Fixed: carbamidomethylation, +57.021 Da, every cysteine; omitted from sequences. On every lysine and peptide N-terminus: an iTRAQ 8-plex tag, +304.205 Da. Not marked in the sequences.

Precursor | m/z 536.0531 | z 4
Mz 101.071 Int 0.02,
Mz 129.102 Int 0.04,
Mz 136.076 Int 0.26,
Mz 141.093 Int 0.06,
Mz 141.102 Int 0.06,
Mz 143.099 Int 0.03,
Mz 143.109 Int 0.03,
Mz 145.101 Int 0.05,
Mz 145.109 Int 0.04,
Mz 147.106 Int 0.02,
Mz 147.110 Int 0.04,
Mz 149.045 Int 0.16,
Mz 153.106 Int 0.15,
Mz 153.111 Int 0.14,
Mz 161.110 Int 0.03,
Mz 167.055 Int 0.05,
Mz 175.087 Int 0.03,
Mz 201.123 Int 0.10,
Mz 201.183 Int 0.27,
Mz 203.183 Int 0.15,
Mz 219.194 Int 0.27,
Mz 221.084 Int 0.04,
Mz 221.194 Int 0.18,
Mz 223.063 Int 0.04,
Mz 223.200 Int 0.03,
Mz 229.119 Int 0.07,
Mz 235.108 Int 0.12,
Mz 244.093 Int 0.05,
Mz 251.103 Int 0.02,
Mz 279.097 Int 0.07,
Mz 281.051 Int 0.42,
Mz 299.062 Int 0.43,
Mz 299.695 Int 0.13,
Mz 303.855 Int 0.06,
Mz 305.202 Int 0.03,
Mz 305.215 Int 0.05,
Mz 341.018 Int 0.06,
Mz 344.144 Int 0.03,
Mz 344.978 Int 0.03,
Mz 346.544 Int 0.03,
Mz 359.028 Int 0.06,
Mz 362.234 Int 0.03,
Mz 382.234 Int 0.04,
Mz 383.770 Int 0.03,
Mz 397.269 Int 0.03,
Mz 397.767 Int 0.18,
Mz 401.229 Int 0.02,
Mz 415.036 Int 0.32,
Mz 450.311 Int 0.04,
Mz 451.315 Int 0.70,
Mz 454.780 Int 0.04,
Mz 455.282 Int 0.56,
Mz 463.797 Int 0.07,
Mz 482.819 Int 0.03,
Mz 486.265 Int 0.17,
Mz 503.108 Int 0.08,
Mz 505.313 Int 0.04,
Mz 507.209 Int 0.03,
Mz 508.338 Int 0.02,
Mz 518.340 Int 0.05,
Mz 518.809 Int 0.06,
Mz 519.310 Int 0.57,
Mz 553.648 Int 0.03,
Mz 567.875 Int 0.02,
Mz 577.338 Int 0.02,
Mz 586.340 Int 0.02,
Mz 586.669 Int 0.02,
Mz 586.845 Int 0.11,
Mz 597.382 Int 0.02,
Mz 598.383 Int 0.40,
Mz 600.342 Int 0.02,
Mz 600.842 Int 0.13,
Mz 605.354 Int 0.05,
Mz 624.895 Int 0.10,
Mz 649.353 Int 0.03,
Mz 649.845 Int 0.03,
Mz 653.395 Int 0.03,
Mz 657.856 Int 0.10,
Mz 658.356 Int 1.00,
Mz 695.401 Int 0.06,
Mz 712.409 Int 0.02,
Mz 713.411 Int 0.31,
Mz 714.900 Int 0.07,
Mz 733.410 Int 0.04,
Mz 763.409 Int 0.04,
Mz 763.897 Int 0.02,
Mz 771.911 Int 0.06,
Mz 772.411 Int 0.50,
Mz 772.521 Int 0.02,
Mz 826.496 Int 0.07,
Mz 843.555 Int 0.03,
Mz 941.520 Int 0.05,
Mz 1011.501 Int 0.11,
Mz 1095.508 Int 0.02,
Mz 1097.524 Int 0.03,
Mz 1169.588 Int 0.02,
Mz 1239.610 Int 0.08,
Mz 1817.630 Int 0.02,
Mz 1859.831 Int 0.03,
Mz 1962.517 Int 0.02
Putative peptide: GKDQYDLDFK
Estimated probability: 99%
Next best: none
Modified residues: only the fixed ones; Monoisotopic mass: 2140.1932 Da; Cleavages seen: 9 of 9
Labelled peaks:
451.315	y_1
598.383	y_2
299.695	y_2 2+
713.411	y_3
826.496	y_4
941.520	y_5
362.234	b_1
397.767	b_2 2+
455.282	b_3 2+
519.310	b_4 2+
600.842	b_5 2+
658.356	b_6 2+
714.900	b_7 2+
772.411	b_8 2+
695.401	y_3-H2O
649.353	b_6-H2O 2+
649.845	b_6-NH3 2+
763.409	b_8-H2O 2+
763.897	b_8-NH3 2+
201.123	int. DL-CO
229.119	int. DL
244.093	int. DQ
251.103	int. YD-CO
279.097	int. YD
344.144	int. DLD
507.209	int. YDLD
101.071	Q immonium
136.076	Y immonium
305.215	tag ion

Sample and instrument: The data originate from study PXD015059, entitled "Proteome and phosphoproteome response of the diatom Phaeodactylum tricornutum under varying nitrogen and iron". The analysed material came from Phaeodactylum tricornutum. Conditions of this sample: material: cells; fraction: fraction 2. Note that the instrument was LTQ Orbitrap Velos.